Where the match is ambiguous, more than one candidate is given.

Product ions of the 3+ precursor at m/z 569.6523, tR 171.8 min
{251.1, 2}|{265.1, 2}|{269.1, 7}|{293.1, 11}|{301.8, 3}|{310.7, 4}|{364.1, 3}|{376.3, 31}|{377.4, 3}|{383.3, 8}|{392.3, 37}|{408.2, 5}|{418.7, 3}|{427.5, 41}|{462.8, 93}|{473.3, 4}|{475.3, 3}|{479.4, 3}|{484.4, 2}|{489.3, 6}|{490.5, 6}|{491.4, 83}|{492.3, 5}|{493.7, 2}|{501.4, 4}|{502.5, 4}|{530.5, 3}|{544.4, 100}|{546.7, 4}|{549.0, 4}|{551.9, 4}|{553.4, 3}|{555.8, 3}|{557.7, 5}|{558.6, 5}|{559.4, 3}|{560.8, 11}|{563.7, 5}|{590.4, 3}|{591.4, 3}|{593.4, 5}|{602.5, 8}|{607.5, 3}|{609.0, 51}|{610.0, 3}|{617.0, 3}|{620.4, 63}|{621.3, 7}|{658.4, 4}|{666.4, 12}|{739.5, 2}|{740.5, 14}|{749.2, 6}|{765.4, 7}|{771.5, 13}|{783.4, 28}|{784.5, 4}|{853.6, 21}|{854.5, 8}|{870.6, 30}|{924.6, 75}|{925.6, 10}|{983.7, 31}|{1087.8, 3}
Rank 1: [+229.1629]-SLYFLAYEDK[+229.1629] (confidence 0.99)
Theoretical neutral mass: 1705.9333 Da | Explained intensity: 75% | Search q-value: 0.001 | Protein: Lactoylglutathione lyase (GLO1, Q04760)
Peak labels: y1 at 376.3, y2 at 491.4, y3 at 620.4, y3(2+) at 310.7, y4 at 783.4, y4(2+) at 392.3, y6(2+) at 484.4, b3 at 593.4, b4 at 740.5, b5 at 853.6, b5(2+) at 427.5, b6 at 924.6, b6(2+) at 462.8, b7 at 1087.8, b7(2+) at 544.4, b8(2+) at 609.0, b9(2+) at 666.4, y2-H2O at 473.3, y3-H2O at 602.5, y1 isotope at 377.4, y2 isotope at 492.3, y3 isotope at 621.3, y4 isotope at 784.5, b6 isotope at 925.6

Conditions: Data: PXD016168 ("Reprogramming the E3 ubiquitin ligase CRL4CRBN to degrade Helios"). The sample analysed here came from Homo sapiens. Conditions of this sample: run type: fraction series; strain: Jurkat; material: cells; health: T-cell acute lymphoblastic leukemia cell line; time: 4 hours; tmt channels: vehicle (DMSO) x3, ALV1 1 µM, ALV2 1 µM; fraction: 14. Proteins were cut into peptides with trypsin. Measured on Orbitrap Fusion Lumos (CID). Fragments were measured at unit resolution, so match them within 0.5 m/z.